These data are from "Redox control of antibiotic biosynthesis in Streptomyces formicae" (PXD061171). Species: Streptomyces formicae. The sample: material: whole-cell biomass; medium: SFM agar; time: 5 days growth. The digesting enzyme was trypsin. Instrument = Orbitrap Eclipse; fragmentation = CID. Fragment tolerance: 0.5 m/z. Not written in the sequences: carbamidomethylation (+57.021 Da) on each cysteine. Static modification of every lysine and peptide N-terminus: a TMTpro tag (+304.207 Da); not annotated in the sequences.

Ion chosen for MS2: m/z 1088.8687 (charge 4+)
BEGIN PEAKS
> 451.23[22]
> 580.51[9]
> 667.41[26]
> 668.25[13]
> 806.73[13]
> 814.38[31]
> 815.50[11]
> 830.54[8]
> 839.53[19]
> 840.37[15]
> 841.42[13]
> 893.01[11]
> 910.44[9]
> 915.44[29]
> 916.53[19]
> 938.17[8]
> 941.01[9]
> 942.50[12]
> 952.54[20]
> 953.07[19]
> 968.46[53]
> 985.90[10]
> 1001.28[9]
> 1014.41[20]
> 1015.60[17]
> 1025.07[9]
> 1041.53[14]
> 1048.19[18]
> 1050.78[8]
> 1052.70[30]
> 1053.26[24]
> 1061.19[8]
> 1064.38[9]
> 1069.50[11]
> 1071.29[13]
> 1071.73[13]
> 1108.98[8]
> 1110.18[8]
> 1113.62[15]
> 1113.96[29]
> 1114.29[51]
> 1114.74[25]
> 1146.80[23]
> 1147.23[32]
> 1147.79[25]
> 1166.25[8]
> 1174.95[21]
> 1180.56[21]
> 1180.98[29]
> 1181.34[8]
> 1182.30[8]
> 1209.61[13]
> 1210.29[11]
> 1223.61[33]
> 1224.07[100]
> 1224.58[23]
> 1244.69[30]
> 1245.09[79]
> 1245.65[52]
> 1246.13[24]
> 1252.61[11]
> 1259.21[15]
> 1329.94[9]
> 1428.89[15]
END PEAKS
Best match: VSSGTPVITVKPNSAAVEAAPAAGAVEALAVTFSEK
ID confidence: good, 90%
Modified residues: only the fixed ones | Formula: C176[13C]21H326N42[15N]6O60 | Error: -0.1 ppm | Matched intensity: 35% | Organism: Streptomyces formicae | Neutral mass: 4351.446 Da
Marked peaks: y1 +K = 451.23; y3 +SE = 667.41; y4 +F = 814.38; y5 +T = 915.44; y6 +V = 1014.41; y17^2 = 968.46; y33^3 = 1259.21; b10 = 1245.65; b11^2 +K = 839.53; b19^2 = 1209.61; b20^2 +A = 1245.09; y9-NH3 = 1252.61; y23-H2O^2 = 1223.61; b11-H2O^2 = 830.54; y3+i = 668.25; y4+i = 815.50; y5+i = 916.53